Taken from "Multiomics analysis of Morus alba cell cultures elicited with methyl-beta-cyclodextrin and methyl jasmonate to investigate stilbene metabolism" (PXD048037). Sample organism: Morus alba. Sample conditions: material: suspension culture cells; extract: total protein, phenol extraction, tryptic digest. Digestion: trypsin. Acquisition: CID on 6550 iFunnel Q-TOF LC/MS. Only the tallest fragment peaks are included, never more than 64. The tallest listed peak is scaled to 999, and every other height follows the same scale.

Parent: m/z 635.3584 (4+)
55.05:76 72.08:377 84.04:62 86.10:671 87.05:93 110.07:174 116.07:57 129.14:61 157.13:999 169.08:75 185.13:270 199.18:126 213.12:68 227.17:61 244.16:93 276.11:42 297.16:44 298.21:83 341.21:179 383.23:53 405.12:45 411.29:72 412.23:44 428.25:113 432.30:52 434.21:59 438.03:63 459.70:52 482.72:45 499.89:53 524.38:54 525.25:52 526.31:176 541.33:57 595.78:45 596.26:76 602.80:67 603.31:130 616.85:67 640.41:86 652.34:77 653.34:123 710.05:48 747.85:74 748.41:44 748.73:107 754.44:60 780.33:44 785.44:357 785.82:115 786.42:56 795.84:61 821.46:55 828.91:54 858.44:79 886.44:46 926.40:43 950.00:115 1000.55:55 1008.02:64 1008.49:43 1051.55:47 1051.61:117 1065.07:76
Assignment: SILIISGHWE(me)THVPTVNVISPPK (very weak, 30%)
Observed mass: 2537.404 Da
Peak labels: 72.08 is V immonium | 86.10 is L/I immonium | 87.05 is N immonium | 110.07 is H immonium | 244.16 is y2 | 341.21 is y3 | 428.25 is y4 | 526.31 is y10^2 | 541.33 is y5 | 640.41 is y6 | 754.44 is y7 | 950.00 is b17^2 | 1051.61 is y10